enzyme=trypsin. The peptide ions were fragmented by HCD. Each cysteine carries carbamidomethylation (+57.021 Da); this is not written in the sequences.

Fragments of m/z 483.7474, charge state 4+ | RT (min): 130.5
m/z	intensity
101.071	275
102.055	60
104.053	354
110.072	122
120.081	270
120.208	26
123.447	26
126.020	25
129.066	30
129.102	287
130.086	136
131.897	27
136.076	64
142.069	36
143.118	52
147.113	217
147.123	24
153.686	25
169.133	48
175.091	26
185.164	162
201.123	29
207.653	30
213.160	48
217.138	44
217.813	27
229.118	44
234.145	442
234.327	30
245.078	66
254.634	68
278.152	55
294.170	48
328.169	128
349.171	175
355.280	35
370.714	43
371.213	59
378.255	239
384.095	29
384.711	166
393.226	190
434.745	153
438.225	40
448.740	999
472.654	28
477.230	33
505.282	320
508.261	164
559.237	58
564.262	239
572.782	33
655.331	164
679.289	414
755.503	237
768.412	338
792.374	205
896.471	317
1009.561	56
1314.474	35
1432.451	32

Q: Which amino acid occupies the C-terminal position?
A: Lysine, K.

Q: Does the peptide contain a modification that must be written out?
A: Yes, the peptide carries deamidation on N14.

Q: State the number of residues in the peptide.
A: Length: 16 residues.

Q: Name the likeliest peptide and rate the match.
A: HRVDFLQLMIDSQN[Deamidated]SK
Confidence: firm, 98%

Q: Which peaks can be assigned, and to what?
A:
147.11	y1 +K
234.15	y2 +S
349.17	y3 +N[Deamidated]
175.09	y3(2+)
477.23	y4 +Q
564.26	y5 +S
679.29	y6 +D
792.37	y7 +I
294.17	b2 +HR
508.26	b4 +VD
254.63	b4(2+)
655.33	b5 +F
328.17	b5(2+)
768.41	b6 +L
384.71	b6(2+)
896.47	b7 +Q
448.74	b7(2+)
1009.56	b8 +L
505.28	b8(2+)
129.10	y1-H2O
130.09	y1-NH3
201.12	int ID-CO
229.12	int ID
101.07	imm(Q)
104.05	imm(M)
110.07	imm(H)
120.08	imm(F)